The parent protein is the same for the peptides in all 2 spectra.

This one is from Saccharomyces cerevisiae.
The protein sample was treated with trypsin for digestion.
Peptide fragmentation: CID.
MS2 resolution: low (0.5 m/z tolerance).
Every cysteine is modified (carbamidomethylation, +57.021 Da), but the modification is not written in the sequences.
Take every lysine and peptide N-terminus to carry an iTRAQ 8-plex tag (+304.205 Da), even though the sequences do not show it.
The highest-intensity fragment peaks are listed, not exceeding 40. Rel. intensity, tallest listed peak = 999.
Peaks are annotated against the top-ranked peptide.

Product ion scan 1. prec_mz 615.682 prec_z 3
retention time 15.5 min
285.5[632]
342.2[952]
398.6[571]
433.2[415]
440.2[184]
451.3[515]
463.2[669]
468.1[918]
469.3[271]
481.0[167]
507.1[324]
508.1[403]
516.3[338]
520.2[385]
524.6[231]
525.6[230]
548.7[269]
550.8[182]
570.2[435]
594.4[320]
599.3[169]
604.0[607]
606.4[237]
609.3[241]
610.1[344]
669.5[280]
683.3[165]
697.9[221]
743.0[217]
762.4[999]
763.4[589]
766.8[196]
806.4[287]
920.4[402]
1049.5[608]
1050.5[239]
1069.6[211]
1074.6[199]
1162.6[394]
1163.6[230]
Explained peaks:
y4 508.1
y7 +GQL 806.4
y8 +N 920.4
y9 +E 1049.5
y10 +I 1162.6
b1 +Q 433.2
b2 +H 570.2
b2 2+ 285.5
b3 +L 683.3
b3 2+ 342.2
b4 2+ +I 398.6
b5 2+ +E 463.2
b6 2+ +N 520.2
b7 2+ +G 548.7
b9 2+ +QL 669.5
b10 2+ +F 743.0
y12-H2O 2+ 697.9
y9 13C 1050.5
y10 13C 1163.6
Suggested sequence: QHLIENGQLFVSR [99%]

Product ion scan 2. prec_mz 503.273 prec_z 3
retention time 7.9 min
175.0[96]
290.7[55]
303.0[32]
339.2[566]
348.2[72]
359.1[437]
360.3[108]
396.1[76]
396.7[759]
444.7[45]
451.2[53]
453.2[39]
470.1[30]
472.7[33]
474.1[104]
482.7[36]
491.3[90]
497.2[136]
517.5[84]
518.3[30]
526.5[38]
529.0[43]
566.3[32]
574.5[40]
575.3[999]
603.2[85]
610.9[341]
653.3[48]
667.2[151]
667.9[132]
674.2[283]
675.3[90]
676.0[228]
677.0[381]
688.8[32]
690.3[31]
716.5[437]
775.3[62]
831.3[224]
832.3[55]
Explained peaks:
y1 +R 175.0
y3 +AL 359.1
y4 +D 474.1
y5 +E 603.2
y7 +DL 831.3
b3 2+ +RTD 339.2
b4 2+ +D 396.7
b5 2+ +L 453.2
b6 2+ +E 517.5
b7 2+ +D 575.3
b8 2+ +A 610.9
b9 2+ +L 667.2
b4-NH3 775.3
b7-H2O 2+ 566.3
precursor-H2O 3+ 497.2
y3 13C 360.3
y7 13C 832.3
Suggested sequence: RTDDLEDALR [99%]

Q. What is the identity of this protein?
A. Translation initiation factor eIF2B subunit alpha (GCN3, P14741).

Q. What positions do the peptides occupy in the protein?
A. QHLIENGQLFVSR (92-104), RTDDLEDALR (259-268).

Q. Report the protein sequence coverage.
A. The peptides cover 23 of the 305 residues, i.e. 8%.